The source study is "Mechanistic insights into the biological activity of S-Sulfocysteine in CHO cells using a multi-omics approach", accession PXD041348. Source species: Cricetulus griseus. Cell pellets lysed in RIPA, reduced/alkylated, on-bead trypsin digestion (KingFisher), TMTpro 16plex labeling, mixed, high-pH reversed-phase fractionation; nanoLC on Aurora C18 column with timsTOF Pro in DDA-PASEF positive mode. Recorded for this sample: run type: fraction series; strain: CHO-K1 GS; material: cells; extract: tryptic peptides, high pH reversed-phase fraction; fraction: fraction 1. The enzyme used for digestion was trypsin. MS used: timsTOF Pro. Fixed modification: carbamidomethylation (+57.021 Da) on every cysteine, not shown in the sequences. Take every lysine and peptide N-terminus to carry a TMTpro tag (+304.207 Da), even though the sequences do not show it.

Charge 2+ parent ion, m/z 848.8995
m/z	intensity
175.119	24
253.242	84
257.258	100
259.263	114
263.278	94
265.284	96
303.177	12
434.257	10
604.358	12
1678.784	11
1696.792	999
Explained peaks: y1 at 175.119, y2 at 303.177, b1 at 434.257, b3 at 604.358, p at 1696.792
Best match: EVAGPTEMCDQR 0.90
Mods: only the fixed ones; Molecular formula: C62[13C]7H114N18[15N]2O25S2; Theoretical neutral mass: 1695.7881 Da; Precursor error: -2.1 ppm; Intensity explained: 68%; Backbone bonds with an ion: 4 of 11; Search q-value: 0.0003